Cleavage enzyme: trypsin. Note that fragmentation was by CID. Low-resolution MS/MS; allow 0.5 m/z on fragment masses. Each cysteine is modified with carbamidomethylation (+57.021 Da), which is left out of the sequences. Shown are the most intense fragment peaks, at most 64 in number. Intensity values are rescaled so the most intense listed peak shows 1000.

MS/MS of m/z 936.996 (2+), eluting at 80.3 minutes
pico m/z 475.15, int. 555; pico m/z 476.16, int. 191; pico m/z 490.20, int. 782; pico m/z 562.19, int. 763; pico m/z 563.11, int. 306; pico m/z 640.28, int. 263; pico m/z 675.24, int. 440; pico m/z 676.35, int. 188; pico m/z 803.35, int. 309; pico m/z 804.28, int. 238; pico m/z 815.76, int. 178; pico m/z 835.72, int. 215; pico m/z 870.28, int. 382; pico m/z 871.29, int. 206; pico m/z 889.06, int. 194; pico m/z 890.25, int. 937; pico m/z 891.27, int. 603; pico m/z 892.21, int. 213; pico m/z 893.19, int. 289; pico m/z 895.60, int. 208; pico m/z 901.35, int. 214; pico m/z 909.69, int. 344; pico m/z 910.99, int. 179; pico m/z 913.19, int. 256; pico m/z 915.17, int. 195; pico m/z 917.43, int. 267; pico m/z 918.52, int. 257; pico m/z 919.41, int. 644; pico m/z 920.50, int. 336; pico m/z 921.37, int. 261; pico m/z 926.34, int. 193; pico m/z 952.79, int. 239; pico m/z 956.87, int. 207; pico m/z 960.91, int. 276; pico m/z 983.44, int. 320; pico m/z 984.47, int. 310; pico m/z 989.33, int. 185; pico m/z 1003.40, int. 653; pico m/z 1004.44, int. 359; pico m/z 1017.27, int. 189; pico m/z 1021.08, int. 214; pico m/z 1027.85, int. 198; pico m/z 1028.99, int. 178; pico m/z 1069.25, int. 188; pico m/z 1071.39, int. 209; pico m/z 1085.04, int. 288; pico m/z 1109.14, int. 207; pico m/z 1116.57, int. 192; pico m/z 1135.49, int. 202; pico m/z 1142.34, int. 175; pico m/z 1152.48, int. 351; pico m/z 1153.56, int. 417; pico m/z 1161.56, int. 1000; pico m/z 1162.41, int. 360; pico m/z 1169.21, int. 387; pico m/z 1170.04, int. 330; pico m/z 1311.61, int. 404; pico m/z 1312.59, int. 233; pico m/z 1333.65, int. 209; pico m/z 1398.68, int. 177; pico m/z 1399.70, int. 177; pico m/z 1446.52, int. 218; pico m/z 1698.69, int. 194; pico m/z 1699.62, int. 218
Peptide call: LEALSDQIISQISGGWR, high
Elemental formula: C82H133N23O27 | Share of listed intensity explained: 41% | Neutral mass: 1871.977 Da | Stretches of unproven order: L1-E2, A3-L4, S5-Q7, G14-W16
Ions assigned: y4 (475.15), y4 13C (476.16), y5 (562.19), y5 13C (563.11), y6 (675.24), y6 13C (676.35), y7 (803.35), y15²⁺ (815.76), b8 (870.28), b8 13C (871.29), y8 (890.25), y8 13C (891.27), b9 (983.44), y9 (1003.40), y9 13C (1004.44), y10 (1116.57), b12 (1311.61), b12 13C (1312.59), b13 (1398.68), b13 13C (1399.70), y13 (1446.52), b16 (1698.69), b16 13C (1699.62)